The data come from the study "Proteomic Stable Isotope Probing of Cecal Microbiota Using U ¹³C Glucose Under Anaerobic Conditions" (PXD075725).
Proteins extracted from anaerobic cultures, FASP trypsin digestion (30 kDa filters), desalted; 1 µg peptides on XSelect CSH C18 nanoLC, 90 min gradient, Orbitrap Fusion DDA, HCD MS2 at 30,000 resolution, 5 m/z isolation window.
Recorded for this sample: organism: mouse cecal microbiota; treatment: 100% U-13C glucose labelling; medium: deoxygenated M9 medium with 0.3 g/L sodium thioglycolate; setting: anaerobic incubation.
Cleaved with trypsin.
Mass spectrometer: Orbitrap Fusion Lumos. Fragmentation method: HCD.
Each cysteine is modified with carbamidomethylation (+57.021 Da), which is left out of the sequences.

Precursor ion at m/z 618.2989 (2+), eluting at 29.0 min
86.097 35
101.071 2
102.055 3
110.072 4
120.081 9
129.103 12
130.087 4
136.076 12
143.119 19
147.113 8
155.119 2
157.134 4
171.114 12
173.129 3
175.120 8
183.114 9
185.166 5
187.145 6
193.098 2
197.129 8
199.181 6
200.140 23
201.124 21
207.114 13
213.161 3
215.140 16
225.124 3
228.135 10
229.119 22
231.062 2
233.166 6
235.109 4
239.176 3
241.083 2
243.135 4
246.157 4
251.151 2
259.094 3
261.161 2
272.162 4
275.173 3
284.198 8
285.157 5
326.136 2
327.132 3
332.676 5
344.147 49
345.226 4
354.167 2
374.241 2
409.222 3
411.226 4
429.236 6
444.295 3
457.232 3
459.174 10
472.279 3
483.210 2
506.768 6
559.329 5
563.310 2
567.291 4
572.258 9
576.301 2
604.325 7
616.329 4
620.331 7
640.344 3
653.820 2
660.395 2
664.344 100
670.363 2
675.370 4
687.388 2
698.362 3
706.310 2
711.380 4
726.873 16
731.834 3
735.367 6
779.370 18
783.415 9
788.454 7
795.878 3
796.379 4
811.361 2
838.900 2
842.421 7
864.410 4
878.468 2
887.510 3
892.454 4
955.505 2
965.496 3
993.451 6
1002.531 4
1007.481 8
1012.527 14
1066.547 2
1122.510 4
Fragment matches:
175.12  y1 +R
409.22  y3 +AY
567.29  y5 +GT
664.34  y6 +P
332.68  y6 2+
779.37  y7 +D
892.45  y8 +L
1007.48  y9 +D
1122.51  y10 +D
229.12  b2 +LD
344.15  b3 +D
457.23  b4 +L
572.26  b5 +D
326.14  b3-H2O
201.12  a2
429.24  a4
231.06  int. DD
459.17  int. DDLD
86.10  imm. L/I
136.08  imm. Y
Ranked matches:
- LDDLDPGTAYR (99%)
Modifications: none
Calculated mass: 1234.5830 Da
Intensity explained: 44%
Neutral mass: 1234.583 Da
Looks chimeric with: AYDTVQPIAMK [z=2] - y1 147.11, b2 235.11, y5 559.33, y6 687.39, y8 887.51, y9 1002.53